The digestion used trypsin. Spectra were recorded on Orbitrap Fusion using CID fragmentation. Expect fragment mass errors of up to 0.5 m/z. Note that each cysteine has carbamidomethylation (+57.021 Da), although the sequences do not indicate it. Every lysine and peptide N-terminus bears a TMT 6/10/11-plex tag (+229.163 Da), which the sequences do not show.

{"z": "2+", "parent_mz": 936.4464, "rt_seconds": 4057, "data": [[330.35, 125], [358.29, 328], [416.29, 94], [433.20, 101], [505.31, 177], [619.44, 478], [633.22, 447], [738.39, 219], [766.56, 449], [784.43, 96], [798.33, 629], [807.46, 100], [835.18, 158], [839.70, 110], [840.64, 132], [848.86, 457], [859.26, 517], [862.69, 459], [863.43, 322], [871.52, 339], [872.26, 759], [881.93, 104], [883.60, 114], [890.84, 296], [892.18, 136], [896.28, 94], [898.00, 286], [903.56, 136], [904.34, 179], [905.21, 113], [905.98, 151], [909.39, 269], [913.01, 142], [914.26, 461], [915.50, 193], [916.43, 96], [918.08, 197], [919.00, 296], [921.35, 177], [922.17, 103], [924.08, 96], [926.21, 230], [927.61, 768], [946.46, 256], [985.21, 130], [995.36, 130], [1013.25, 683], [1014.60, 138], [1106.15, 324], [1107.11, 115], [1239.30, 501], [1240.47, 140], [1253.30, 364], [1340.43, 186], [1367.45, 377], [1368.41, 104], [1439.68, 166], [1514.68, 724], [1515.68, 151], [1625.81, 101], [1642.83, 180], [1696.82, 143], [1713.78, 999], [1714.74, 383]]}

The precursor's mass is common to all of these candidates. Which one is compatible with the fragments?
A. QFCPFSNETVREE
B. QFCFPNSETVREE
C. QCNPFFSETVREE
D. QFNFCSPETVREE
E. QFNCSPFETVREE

Option D, QFNFCSPETVREE.

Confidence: secure
Fragment assignments:
358.29	b1
433.20	y3
505.31	b2
619.44	b3
633.22	y5
738.39	a4
766.56	b4
798.33	b11 2+
859.26	y7
909.39	b5-NH3
926.21	b5
927.61	prec-H2O 2+
946.46	y8
995.36	b6-H2O
1013.25	b6
1106.15	y9
1107.11	y9 13C
1239.30	b8
1240.47	b8 13C
1253.30	y10
1340.43	b9
1367.45	y11
1368.41	y11 13C
1439.68	b10
1514.68	y12
1515.68	y12 13C